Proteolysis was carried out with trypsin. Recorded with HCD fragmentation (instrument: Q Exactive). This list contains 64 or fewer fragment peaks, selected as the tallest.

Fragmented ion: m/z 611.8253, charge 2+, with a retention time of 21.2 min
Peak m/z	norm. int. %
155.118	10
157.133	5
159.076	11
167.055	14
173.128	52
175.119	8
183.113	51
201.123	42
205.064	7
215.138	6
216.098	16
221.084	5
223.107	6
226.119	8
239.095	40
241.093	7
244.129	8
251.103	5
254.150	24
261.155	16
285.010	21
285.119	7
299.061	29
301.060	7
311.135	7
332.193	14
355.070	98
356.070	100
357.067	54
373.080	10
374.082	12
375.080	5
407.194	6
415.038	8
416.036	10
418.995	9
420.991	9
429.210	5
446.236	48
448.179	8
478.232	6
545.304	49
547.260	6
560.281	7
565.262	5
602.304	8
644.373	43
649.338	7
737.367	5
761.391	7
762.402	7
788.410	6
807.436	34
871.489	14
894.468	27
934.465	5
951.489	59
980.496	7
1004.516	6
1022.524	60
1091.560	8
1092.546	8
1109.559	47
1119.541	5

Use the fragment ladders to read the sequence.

The precursor at m/z 611.8253 with charge 2+ has a neutral mass of 1221.636 Da.

y series, reading in from the C-terminus, initial value water plus a proton (19.018):
y2 261.155: +242.137 = a gap that fits E + L/I, or K + N (order open)
y3 332.193: +71.038 = A
y4 446.236: +114.043 = N
y5 545.304: +99.068 = V
y6 644.373: +99.069 = V
y7 807.436: +163.063 = Y
y8 894.468: +87.032 = S
y9 951.489: +57.021 = G
y10 1022.524: +71.035 = A
y11 1109.559: +87.035 = S
The whole peptide (MH+) lies 113.08 above the last y ion, matching L/I

Partial sequence: LSAGSYVVNA<gap 242.137>. Each L may be isoleucine.

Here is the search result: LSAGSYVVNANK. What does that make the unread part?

- NK: calculated 242.138, observed 242.137
Calculated mass 1221.635 Da; observed 1221.636 Da.

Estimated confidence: 0.99
Identified fragments: 159.076 = internal-SA; 173.128 = a2; 183.113 = b2-H2O; 201.123 = b2; 216.098 = internal-SAG; 223.107 = internal-SY-CO; 244.129 = y2-NH3; 251.103 = internal-SY; 254.150 = b3-H2O; 261.155 = y2; 332.193 = y3; 407.194 = internal-GSYV; 429.210 = y4-NH3; 446.236 = y4; 545.304 = y5; 644.373 = y6; 807.436 = y7; 894.468 = y8; 934.465 = y9-NH3; 951.489 = y9; 1004.516 = y10-H2O; 1022.524 = y10; 1109.559 = y11